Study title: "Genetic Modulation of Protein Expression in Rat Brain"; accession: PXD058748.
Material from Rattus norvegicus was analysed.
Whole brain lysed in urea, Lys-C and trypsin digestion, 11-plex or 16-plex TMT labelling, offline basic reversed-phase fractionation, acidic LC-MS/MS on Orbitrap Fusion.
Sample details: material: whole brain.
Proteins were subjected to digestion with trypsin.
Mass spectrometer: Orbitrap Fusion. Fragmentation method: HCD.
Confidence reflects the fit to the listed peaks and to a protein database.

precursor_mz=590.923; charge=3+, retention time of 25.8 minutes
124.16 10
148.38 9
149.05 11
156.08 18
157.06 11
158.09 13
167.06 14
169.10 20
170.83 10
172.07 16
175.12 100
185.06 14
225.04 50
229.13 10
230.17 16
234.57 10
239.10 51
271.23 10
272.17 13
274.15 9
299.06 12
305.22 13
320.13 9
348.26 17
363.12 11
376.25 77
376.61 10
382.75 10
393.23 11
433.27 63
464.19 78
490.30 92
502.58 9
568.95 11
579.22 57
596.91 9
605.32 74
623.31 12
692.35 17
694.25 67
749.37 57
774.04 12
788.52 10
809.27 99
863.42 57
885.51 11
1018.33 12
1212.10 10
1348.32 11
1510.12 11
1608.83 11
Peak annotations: 175.12 [y1], 464.19 [y3], 579.22 [y4], 694.25 [y5], 809.27 [y6], 376.25 [b1], 433.27 [b2], 490.30 [b3], 605.32 [b4], 692.35 [b5], 749.37 [b6], 863.42 [b7], 158.09 [y1-NH3], 348.26 [a1], 172.07 [internal GN], 305.22 [whole tag]
Candidates: {"[TMTpro]-AGGDSGNVDDDC[Carbamidomethyl]ER": 0.99}
Mods: a TMTpro tag on the N-terminus and carbamidomethylation on C12; Chemical formula: C61[13C]7H108N20[15N]2O31S; Monoisotopic mass: 1769.7447 Da; Source protein: Ubiquitin carboxyl-terminal hydrolase 47 (Usp47, A0A8I6A571); Location: 865-878; Precursor neutral mass: 1769.747 Da